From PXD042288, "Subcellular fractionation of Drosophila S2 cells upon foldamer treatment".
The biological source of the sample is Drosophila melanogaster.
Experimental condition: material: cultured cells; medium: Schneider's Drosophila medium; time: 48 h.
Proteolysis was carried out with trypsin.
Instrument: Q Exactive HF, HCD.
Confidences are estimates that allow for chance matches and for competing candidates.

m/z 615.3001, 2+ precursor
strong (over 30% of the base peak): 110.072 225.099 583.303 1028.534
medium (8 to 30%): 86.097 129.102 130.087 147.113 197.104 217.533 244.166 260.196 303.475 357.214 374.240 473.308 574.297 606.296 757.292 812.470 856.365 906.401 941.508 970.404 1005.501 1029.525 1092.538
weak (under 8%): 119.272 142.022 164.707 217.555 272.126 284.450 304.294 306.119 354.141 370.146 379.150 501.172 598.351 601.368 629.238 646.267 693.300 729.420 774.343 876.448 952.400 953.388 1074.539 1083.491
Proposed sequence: HSEM[Oxidation]QQVNLK
P(correct): 0.99
Other possibilities: none found
Mods: oxidation on M4
Elemental formula: C50H84N16O18S
Calculated mass: 1228.5870 Da
Share of listed intensity explained: 81%
Protein: Coatomer subunit beta' (beta'COP, O62621)
Taxon: Drosophila melanogaster
Neutral mass: 1228.586 Da
Explained peaks: 110.072 immonium H | 583.303 p-CH4SO 2+ | 225.099 b2 | 1028.534 y9-CH4SO | 374.240 y3 | 147.113 y1 | 1092.538 y9 | 970.404 b8 | 757.292 b6 | 856.365 b7 | 260.196 y2 | 606.296 p-H2O 2+ | 129.102 y1-H2O | 86.097 immonium L/I | 941.508 y8-CH4SO | 1005.501 y8 | 906.401 b8-CH4SO | 130.087 y1-NH3 | 357.214 y3-NH3 | 473.308 y4 | 197.104 a2 | 1083.491 b9 | 693.300 b6-CH4SO | 354.141 b3 | 629.238 b5 | 379.150 b6 2+ | 876.448 y7 | 729.420 y6 | 1074.539 y9-H2O | 501.172 b4 | 952.400 b8-H2O | 953.388 b8-NH3 | 601.368 y5 | 306.119 b5-H2O 2+ | 370.146 b6-H2O 2+